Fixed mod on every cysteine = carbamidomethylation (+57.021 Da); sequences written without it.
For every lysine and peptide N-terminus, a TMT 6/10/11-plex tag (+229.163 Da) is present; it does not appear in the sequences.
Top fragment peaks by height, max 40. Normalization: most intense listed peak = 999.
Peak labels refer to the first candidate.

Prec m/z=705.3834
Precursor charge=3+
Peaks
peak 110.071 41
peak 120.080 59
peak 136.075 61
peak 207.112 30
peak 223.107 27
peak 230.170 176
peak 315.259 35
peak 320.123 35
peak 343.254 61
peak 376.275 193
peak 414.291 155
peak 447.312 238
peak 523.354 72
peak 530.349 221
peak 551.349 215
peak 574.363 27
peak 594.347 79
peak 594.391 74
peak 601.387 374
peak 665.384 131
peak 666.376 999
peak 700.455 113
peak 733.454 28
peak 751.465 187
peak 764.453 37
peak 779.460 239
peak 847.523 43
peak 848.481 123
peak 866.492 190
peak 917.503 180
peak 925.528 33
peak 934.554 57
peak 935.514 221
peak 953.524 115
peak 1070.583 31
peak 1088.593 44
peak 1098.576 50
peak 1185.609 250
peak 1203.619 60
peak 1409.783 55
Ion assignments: 376.275: y1; 447.312: y2; 594.347: y3; 665.384: y4; 764.453: y5; 343.254: b1; 414.291: b2; 551.349: b3; 666.376: b4; 779.460: b5; 866.492: b6; 953.524: b7; 1203.619: b9; 530.349: y3-CH4SO; 601.387: y4-CH4SO; 700.455: y5-CH4SO; 847.523: y6-CH4SO; 934.554: y7-CH4SO; 848.481: b6-H2O; 935.514: b7-H2O; 1098.576: b8-H2O; 1185.609: b9-H2O; 315.259: a1; 523.354: a3; 751.465: a5; 925.528: a7; 110.071: imm. H; 120.080: imm. F; 136.075: imm. Y; 230.170: intact tag
Peptide: IAHDISSYSFVAM[Oxidation]AK (99%)
PTMs: oxidation on M13

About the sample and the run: Proteolysis: trypsin. Spectra were acquired on Orbitrap Fusion Lumos.